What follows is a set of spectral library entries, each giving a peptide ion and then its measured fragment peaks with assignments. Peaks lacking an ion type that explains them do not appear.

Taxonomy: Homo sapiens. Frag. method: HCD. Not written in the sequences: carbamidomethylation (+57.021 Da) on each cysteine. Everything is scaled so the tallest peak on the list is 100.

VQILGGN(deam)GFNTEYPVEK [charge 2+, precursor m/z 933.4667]
120.081 2 imm. F
129.102 4 y1-H2O+
130.086 2 y1-NH3+
147.113 2 y1+
169.134 3 internal PV-CO
197.128 4 internal PV
199.180 5 internal IL-CO
200.139 3 a2+
211.107 15 b2-NH3+
214.155 5 internal QI-CO
216.098 2 internal NT
227.175 3 internal IL
228.134 100 b2+
242.149 4 internal QI
258.144 6 y2-H2O+
276.155 11 y2+
326.170 7 internal PVE
341.218 26 b3+
355.236 2 internal QIL
375.225 2 y3+
434.166 2 internal N(deam)GFN
472.276 54 y4+
635.338 17 y5+
764.381 4 y6+
865.429 5 y7+
979.475 5 y8+
1183.558 8 y10+
1298.594 2 y11+
1355.613 4 y12+
1412.632 14 y13+
1525.710 5 y14+
Confidence: 99%

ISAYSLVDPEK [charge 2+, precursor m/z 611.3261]
129.103 23 y1-H2O+
130.087 8 y1-NH3+
136.077 49 imm. Y
147.114 19 y1+
173.130 21 a2+
183.114 35 b2-H2O+
201.125 10 b2+
227.104 9 internal PE
254.153 33 b3-H2O+
258.148 6 y2-H2O+
355.202 7 y3-H2O+
373.211 100 y3+
488.240 17 y4+
587.309 8 y5+
700.387 6 y6+
787.423 30 y7+
950.497 6 y8+
1021.531 21 y9+
1108.564 9 y10+
Confidence: 99%

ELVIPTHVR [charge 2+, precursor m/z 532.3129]
110.071 5 imm. H
175.118 17 y1+
199.107 4 internal PT
215.138 42 a2+
225.122 9 b2-H2O+
243.132 40 b2+
305.175 13 y5++
324.190 10 b3-H2O+
342.200 14 b3+
411.244 5 y3+
512.292 5 y4+
591.334 6 y5-H2O+
592.320 6 y5-NH3+
609.343 100 y5+
722.427 22 y6+
821.494 16 y7+
Confidence: 99%

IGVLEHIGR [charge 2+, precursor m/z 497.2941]
171.112 28 b2+
175.119 9 y1+
215.138 18 internal LE-CO
232.140 23 y2+
241.644 10 y4++
243.133 9 internal LE
270.180 46 b3+
306.166 6 y5++
345.224 23 y3+
362.707 43 y6++
399.223 6 internal GVLE
412.242 32 y7++
440.752 74 y8++
482.282 70 y4+
488.293 5 prec-H2O++
593.311 7 y5-H2O+
611.324 90 y5+
649.366 11 b6+
724.407 100 y6+
762.449 5 b7+
823.476 15 y7+
880.497 60 y8+
Confidence: 99%

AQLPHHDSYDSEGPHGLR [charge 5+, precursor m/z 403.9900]
110.072 20 imm. H
136.076 100 imm. Y
175.119 16 y1+
183.077 22 b2-NH3+
200.103 63 b2+
235.119 15 internal PH
241.645 41 y4++
290.172 20 y5++
318.682 70 y6++
345.224 53 y3+
374.198 44 y7-H2O++
383.208 16 y7++
400.199 11 b7++
426.721 53 y8++
443.713 23 b8++
475.231 24 y9-H2O++
482.285 32 y4+
484.232 42 y9++
487.204 9 internal PHHD
574.235 16 internal PHHDS
579.335 20 y5+
636.356 45 y6+
726.319 9 y13-H2O++
Confidence: 99%